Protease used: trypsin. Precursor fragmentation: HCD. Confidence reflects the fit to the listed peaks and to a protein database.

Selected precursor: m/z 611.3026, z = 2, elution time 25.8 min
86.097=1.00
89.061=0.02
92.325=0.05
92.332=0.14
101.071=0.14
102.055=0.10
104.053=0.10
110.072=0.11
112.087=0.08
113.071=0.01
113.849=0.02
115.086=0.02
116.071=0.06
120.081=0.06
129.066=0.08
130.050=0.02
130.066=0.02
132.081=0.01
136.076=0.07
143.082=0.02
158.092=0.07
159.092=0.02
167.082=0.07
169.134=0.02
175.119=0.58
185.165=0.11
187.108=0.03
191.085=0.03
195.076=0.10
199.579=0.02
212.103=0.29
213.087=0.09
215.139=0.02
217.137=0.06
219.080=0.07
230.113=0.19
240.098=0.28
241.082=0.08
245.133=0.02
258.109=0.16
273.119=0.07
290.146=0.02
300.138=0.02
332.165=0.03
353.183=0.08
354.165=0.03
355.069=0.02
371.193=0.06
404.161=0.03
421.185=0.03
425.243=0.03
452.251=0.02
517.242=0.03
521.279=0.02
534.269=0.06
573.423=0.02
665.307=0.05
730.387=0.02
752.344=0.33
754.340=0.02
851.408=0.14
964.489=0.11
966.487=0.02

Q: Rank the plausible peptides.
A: QELVSMLMDR
Confidence in the match: near certain

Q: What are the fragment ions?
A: 86.097: Imm-L/I, 101.071: a1, 102.055: Imm-E, 104.053: Imm-M, 112.087: Imm-R-NH3, 158.092: y1-NH3, 175.119: y1, 187.108: internal-VS, 191.085: internal-SM-CO, 217.137: internal-ML-CO, 219.080: internal-SM, 230.113: a2, 240.098: b2-H2O, 241.082: b2-NH3, 245.133: internal-ML, 258.109: b2, 273.119: y2-NH3, 290.146: y2, 332.165: internal-SML, 353.183: b3-H2O, 354.165: b3-NH3, 371.193: b3, 404.161: y3-NH3, 421.185: y3, 452.251: b4-H2O, 517.242: y4-NH3, 534.269: y4, 665.307: y5, 752.344: y6, 851.408: y7, 964.489: y8